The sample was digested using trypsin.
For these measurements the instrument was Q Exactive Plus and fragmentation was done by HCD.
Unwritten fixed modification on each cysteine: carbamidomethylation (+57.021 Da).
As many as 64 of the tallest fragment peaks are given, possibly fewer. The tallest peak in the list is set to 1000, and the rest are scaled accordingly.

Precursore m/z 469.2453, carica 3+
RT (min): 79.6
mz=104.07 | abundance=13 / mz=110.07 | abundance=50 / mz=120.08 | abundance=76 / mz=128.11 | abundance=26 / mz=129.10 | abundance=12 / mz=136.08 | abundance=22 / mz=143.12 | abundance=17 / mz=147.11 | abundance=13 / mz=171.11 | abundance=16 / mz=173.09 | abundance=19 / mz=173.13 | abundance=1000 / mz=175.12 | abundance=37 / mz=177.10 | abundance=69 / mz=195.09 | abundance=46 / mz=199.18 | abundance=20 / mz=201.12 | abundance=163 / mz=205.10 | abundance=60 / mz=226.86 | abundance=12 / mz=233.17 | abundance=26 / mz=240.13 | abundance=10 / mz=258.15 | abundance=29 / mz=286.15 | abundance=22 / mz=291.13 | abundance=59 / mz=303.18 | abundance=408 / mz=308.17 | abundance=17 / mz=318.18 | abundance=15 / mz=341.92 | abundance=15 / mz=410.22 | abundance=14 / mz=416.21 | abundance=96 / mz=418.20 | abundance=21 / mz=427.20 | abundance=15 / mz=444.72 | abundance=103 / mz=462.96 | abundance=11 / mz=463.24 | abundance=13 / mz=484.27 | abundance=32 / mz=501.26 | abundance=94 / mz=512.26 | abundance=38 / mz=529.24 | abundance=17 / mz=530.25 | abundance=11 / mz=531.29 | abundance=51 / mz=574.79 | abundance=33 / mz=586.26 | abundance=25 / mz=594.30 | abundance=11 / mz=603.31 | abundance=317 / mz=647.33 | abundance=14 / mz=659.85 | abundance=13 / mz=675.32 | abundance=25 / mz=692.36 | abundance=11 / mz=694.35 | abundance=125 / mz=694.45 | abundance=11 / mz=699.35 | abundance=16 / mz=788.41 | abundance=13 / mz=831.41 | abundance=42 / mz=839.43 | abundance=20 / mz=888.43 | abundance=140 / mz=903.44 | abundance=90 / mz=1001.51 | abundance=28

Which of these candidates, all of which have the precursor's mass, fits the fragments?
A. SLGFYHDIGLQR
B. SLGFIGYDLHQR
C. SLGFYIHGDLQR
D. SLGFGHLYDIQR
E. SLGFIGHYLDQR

The answer is SLGFIGHYLDQR, option E.

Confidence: confident
Identified fragments:
m/z 173.13: a2
m/z 303.18: y2
m/z 603.31: y10^2+
m/z 201.12: b2
m/z 888.43: y7
m/z 694.35: y5
m/z 444.72: y7^2+
m/z 416.21: y6^2+
m/z 501.26: y8^2+
m/z 120.08: Imm-F
m/z 177.10: internal GF-CO
m/z 205.10: internal GF
m/z 531.29: y4
m/z 110.07: Imm-H
m/z 195.09: internal GH
m/z 831.41: y6
m/z 175.12: y1
m/z 574.79: y9^2+
m/z 258.15: b3
m/z 1001.51: y8
m/z 136.08: Imm-Y
m/z 286.15: y2-NH3
m/z 418.20: y3
m/z 143.12: internal LG-CO
m/z 529.24: internal HYLD
m/z 308.17: internal IGH
m/z 171.11: internal LG
m/z 318.18: internal LGF
m/z 463.24: p-H2O^3+
m/z 659.85: y11^2+
m/z 594.30: y10-H2O^2+
m/z 240.13: b3-H2O